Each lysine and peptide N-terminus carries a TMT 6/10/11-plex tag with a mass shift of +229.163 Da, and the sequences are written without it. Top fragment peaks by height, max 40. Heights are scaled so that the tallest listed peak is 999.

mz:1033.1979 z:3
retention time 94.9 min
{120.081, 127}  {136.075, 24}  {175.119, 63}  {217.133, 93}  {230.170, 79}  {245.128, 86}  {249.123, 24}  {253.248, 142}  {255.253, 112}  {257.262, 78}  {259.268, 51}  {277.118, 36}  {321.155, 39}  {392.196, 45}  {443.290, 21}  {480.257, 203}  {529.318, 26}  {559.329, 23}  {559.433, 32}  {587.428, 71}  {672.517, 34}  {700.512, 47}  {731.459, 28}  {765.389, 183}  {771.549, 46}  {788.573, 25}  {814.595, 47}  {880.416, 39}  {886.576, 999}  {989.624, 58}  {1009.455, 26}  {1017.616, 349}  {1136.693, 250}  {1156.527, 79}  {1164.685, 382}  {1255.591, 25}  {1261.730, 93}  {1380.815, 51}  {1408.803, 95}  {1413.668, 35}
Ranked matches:
1. KIADMFPFFEGTVFEN[+0.9840]GIDAAYR (99%)
Modified residues: deamidation on N16
Formula: C139[13C]8H215N29[15N]2O40S
Calculated monoisotopic mass: 3096.5672 Da
Mass error: +1.5 ppm
What each peak is:
120.081,imm. F
136.075,imm. Y
175.119,y1
217.133,int(FP-CO)
230.170,cleaved tag
245.128,int(FP)
249.123,int(FE-CO)
277.118,int(FE)
321.155,y2-NH3
392.196,y3-NH3
480.257,y4
559.433,a1
587.428,b1
672.517,a2
700.512,b2
765.389,y7
771.549,b3
880.416,y8
886.576,b4
989.624,a5
1009.455,y9
1017.616,b5
1136.693,a6
1156.527,y10
1164.685,b6
1255.591,y11
1261.730,b7
1380.815,a8
1408.803,b8
1413.668,y13

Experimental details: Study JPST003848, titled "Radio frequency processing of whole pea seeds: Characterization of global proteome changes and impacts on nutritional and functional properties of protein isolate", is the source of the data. Material from Lathyrus oleraceus subsp. oleraceus was analysed. Sample conditions: material: seed protein isolate. Peptides were generated by digestion with trypsin. Instrument of acquisition: Q Exactive.